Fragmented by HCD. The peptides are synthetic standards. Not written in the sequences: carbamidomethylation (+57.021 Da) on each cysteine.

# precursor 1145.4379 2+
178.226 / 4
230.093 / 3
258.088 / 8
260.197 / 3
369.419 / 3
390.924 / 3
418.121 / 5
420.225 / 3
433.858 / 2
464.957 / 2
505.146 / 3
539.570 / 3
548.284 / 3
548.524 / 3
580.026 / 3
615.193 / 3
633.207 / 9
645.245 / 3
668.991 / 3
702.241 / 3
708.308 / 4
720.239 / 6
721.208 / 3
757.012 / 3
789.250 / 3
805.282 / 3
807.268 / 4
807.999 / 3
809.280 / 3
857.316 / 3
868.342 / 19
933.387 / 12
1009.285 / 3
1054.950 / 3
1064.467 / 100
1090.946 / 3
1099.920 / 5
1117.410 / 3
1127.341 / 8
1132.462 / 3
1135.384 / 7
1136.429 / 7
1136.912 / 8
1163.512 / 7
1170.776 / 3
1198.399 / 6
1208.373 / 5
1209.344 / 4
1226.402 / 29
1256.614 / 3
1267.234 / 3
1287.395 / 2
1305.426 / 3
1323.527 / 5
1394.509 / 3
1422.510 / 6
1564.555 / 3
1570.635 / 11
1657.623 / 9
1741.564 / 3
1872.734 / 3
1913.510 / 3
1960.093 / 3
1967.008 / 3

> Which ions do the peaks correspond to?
{"260.197": "y2 +KI", "420.225": "y3 +C", "548.284": "y4 +Q", "708.308": "y5 +C", "868.342": "y6 +C", "1064.467": "y8 +PV", "1163.512": "y9 +V", "1570.635": "y12 +SCC", "1657.623": "y13 +S", "1872.734": "y15 +SQ", "258.088": "b2 +PC", "418.121": "b3 +C", "505.146": "b4 +S", "633.207": "b5 +Q", "720.239": "b6 +S", "807.268": "b7 +S", "1127.341": "b9 +CC", "1226.402": "b10 +V", "1422.510": "b12 +PV", "615.193": "b5-H2O", "702.241": "b6-H2O", "789.250": "b7-H2O", "1208.373": "b10-H2O", "1305.426": "b11-H2O", "1564.555": "b13-H2O", "230.093": "a2", "1198.399": "a10", "1136.429": "precursor-H2O++", "1136.912": "precursor-NH3++", "645.245": "internal-PVCCQ"}

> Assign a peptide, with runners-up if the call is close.
  PCCSQSSCCVPVCCQCKI (confident)